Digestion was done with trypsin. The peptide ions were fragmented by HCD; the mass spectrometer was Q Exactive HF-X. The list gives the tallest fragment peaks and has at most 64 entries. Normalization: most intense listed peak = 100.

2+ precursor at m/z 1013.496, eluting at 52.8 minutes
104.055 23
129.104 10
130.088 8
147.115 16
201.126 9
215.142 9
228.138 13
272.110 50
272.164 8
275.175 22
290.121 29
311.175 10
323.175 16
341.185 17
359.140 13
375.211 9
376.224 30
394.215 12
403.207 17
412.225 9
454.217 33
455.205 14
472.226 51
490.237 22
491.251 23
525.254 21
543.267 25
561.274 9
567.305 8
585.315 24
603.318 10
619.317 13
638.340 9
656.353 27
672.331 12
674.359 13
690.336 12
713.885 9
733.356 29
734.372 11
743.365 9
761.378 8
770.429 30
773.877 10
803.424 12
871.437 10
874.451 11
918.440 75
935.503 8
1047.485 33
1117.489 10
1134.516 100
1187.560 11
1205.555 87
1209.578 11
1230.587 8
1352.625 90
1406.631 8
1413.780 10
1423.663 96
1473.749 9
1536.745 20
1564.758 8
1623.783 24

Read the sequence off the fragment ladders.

Neutral mass 2024.977 Da (precursor m/z 1013.496, 2+).

y series (read from the C-terminus; start 19.018, water plus a proton):
y1 147.115: +128.097 = K
y? 275.175: +128.060 = a gap consistent with Q, or A + G
y? 376.224: +101.049 = T
y? 491.251: +115.027 = D
y? 619.317: +128.066 = Q
y? 733.356: +114.039 = N
y? 918.440: +185.084 = a gap consistent with A + N, or G + Q
y? 1047.485: +129.045 = E
y? 1134.516: +87.031 = S
y? 1205.555: +71.039 = A
y? 1352.625: +147.070 = F
y? 1423.663: +71.038 = A
y? 1536.745: +113.082 = L/I
y? 1623.783: +87.038 = S
Final y -> MH+: 402.20 = residues not identified by this step

From a start of one proton (1.007), the b ions read from the N-terminal end:
b? 290.121: +289.114 = residues not identified by this step
b? 403.207: +113.086 = L/I
b? 490.237: +87.030 = S
b? 674.359: +184.122 = a gap consistent with A + L/I

That gives {289.114}LSLAFASE{185.084}NQDT{128.060}K; these steps do not settle the rest. I and L are not distinguished.

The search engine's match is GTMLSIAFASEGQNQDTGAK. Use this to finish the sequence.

GTM accounts for the 289.114 gap (calc. 289.110).
GQ accounts for the 185.084 gap (calc. 185.080).
GA accounts for the 128.060 gap (calc. 128.059).
Its calculated mass is 2024.947 Da, and the precursor gives 2024.977.

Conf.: confident, 99%
Labelled peaks: 1134.516 is y11, 1423.663 is y14, 1352.625 is y13, 1205.555 is y12, 918.440 is y9, 472.226 is b5-18, 272.110 is b3-18, 1047.485 is y10, 376.224 is y4, 733.356 is y7, 290.121 is b3, 656.353 is b7-18, 585.315 is b6-18, 1623.783 is y16, 104.055 is Imm-M, 491.251 is y5, 490.237 is b5, 275.175 is y3, 1536.745 is y15, 403.207 is b4, 147.115 is y1, 674.359 is b7, 619.317 is y6, 803.424 is b8-18, 129.104 is y1-18, 1117.489 is y11-17, 375.211 is a4, 201.126 is y2-17, 130.088 is y1-17, 1406.631 is y14-17, 272.164 is internal-SIA